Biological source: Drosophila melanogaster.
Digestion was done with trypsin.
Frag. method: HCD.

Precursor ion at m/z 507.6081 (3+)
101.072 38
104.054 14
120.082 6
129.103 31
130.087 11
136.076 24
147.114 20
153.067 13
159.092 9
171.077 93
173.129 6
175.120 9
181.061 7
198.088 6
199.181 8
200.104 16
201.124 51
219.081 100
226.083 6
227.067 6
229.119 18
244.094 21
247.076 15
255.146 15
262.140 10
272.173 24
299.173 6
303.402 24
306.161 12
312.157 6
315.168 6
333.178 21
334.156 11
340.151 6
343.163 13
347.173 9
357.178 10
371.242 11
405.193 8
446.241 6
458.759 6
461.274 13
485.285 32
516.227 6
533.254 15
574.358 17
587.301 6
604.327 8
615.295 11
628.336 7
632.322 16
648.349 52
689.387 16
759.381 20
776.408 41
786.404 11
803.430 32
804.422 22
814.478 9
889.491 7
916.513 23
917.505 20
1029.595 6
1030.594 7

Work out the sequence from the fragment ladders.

The precursor ion at m/z 507.6081 carries charge 3+, so its neutral mass is 1519.802 Da.

y ladder from the C-terminus, baseline water + proton = 19.018:
y1 175.120: +156.102 = R
y2 272.173: +97.053 = P
y3 371.242: +99.069 = V
y4 485.285: +114.043 = N
y5 648.349: +163.064 = Y
y6 776.408: +128.059 = Q
y7 889.491: +113.083 = L/I
Subtracting the last y ion from MH+: 631.32 = residues left unassigned

Reading the b ions from the N-terminus, with a proton (1.007) as the start:
b2 334.156: +333.149 = a gap that could be F + W
b3 405.193: +71.037 = A
b4 533.254: +128.061 = Q
b5 632.322: +99.068 = V

Together the steps give <gap 333.149>AQVLQYNVPR, with each open stretch written as its mass. Any L could be I.

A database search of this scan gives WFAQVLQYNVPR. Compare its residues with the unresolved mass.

- WF: calculated 333.148, observed 333.149
The peptide's calculated mass is 1519.794 Da.

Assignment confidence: very strong, 99%
Assignments:
mz,ion
101.072,imm. Q
120.082,imm. F
136.076,imm. Y
159.092,imm. W
175.120,y1
255.146,y2-NH3
272.173,y2
299.173,int AQV
306.161,a2
334.156,b2
347.173,int FAQ
371.242,y3
405.193,b3
446.241,int FAQV
485.285,y4
516.227,b4-NH3
533.254,b4
604.327,a5
615.295,b5-NH3
632.322,b5
648.349,y5
759.381,y6-NH3
776.408,y6
889.491,y7
Likely also present: DMQDILNDLKADK [z=3] - y1 147.114, b2 247.076, y2 262.140, y3 333.178, y4 461.274, y5 574.358, y6 689.387, y7 803.430, y8 916.513, y9 1029.595